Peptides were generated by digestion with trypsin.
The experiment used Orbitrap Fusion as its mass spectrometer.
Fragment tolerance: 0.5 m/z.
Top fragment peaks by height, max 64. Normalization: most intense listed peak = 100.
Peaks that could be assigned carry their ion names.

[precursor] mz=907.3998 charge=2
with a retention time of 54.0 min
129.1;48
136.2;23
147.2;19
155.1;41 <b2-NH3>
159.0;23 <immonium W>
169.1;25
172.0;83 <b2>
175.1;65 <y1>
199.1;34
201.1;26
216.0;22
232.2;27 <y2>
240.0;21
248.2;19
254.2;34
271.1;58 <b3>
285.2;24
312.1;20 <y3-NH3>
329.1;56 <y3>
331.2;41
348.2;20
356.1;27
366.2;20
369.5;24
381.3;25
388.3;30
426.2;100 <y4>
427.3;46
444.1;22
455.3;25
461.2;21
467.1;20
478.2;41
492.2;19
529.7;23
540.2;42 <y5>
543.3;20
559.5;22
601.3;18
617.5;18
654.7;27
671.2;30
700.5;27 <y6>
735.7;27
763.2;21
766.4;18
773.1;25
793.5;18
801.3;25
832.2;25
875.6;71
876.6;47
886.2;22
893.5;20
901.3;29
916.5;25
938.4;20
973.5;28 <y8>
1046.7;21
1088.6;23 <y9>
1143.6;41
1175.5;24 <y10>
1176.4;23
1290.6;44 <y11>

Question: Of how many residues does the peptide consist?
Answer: 17 residues long.

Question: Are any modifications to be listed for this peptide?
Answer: Yes, the peptide bears carbamidomethylation on C12.

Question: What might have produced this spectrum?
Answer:
1) NGVGPVDSDSWC[Carbamidomethyl]NPPGR (prob. 99%)

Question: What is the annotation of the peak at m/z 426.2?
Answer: For m/z 426.2, the assignment is y4: the last 4 residues (PPGR), charge 1+.

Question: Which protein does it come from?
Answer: Glucanase (celA, I7GG38), residues 259 to 275; number of other genes with the same peptide: 1.

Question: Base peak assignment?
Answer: m/z: 426.2 | Ion: y4 | Description: the last 4 residues (PPGR), charge 1+

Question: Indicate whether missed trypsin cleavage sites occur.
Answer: No.